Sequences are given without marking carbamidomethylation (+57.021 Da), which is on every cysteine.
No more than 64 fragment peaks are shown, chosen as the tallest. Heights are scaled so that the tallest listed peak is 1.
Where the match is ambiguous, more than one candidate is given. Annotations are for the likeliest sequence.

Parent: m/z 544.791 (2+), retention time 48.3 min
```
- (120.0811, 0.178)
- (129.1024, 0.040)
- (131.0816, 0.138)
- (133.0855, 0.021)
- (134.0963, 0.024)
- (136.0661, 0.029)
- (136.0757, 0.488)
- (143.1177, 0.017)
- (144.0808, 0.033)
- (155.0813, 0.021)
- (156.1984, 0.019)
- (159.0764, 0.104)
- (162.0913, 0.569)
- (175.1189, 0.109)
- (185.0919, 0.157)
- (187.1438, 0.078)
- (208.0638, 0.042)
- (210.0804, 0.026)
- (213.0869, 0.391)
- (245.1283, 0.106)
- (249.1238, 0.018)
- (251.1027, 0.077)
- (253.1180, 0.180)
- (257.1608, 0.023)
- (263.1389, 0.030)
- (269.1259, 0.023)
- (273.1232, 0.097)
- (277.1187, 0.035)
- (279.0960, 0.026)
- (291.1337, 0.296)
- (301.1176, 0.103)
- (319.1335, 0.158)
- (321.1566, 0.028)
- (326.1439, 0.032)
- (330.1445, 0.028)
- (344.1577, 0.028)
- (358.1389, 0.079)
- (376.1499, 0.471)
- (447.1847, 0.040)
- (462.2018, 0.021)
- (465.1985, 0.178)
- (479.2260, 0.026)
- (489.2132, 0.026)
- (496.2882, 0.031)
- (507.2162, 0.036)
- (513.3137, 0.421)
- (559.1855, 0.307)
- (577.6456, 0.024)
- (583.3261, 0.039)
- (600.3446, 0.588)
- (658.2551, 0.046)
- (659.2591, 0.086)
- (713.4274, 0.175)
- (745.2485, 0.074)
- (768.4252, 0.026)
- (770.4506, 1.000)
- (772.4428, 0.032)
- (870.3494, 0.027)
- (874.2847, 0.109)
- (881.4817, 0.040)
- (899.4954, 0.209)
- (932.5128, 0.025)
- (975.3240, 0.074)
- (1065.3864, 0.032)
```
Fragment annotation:
| m/z | ion |
|---|---|
| 175.12 | y1 +R |
| 513.31 | y4 +PLQ |
| 257.16 | y4++ |
| 600.34 | y5 +S |
| 713.43 | y6 +L |
| 770.45 | y7 +G |
| 899.50 | y8 +E |
| 376.15 | b3 +(ac)-FEG |
| 496.29 | y4-NH3 |
| 881.48 | y8-H2O |
| 301.12 | b2-H2O |
| 358.14 | b3-H2O |
| 162.09 | a1 |
| 291.13 | a2 |
| 185.09 | internal SP |
| 120.08 | immonium F |
Likeliest peptide: (ac)-FEGLSPLQR
P(correct): 0.99
Other contenders: nothing close
Chemical formula: C49H77N13O15; Calculated monoisotopic mass: 1087.5662 Da; Share of listed intensity explained: 56%; Protein's organism: Homo sapiens; Residues the ladder does not order: P6-Q8

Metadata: Sample: Homo sapiens. enzyme=trypsin. Method used for fragmentation: HCD.